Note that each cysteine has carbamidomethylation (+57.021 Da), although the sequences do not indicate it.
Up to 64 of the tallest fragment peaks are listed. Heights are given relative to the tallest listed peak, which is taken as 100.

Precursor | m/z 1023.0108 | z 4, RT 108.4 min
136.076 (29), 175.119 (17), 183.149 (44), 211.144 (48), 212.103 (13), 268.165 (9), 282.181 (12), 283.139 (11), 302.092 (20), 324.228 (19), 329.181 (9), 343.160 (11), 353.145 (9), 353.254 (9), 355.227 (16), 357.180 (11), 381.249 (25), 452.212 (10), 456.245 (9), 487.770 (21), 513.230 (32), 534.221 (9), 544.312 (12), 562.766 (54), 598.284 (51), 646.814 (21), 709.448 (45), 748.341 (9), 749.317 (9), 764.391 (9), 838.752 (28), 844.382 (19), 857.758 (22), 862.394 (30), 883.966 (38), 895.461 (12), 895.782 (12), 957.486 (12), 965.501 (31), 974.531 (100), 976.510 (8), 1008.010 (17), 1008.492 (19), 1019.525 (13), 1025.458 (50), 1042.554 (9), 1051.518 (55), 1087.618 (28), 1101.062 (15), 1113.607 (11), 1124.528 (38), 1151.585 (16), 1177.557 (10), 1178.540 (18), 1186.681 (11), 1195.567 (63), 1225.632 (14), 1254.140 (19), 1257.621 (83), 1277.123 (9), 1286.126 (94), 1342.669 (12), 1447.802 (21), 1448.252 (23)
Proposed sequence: NPAYSDTLYVAPLIGPDTVSTM(ox)PDQALEAFADHGIVKR
P(correct): 80%
Alternatives: PNAYSDTLYVAPLIGPDTVSTM(ox)PDQALEAFADHGIVKR (prob. 20%)
Two adjacent residues could be the other way round.
Neutral mass: 4088.014 Da
Annotated peaks under the best match: 175.119: y1+, 709.448: y6+, 355.227: y6++, 1113.607: y10+, 883.966: y16++, 957.486: y17++, 1008.010: y18++, 1051.518: y19++, 1101.062: y20++, 1151.585: y21++, 1257.621: y23++, 838.752: y23+++, 1286.126: y24++, 857.758: y24+++, 1342.669: y25++, 895.461: y25+++, 965.501: y27+++, 212.103: b2+, 283.139: b3+, 749.317: b7+, 862.394: b8+, 1025.458: b9+, 1124.528: b10+, 1195.567: b11+, 1225.632: y11-NH3+, 1019.525: y19-CH4SO++, 1254.140: y24-CH4SO++, 1277.123: y24-H2O++, 844.382: b8-H2O+, 1177.557: b11-H2O+, 1178.540: b11-NH3+, 183.149: internal-PL-CO, 211.144: internal-PL, 268.165: internal-VAP, 282.181: internal-APL, 324.228: internal-PLI, 381.249: internal-VAPL, 534.221: internal-PAYSD, 136.076: imm(Y)

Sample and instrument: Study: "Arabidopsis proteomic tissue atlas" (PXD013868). Organism(s): Arabidopsis thaliana. Conditions of this sample: strain: Columbia-0; genotype: wild type. Peptides were generated by digestion with trypsin. The instrument was Q Exactive HF, and the fragmentation method was HCD.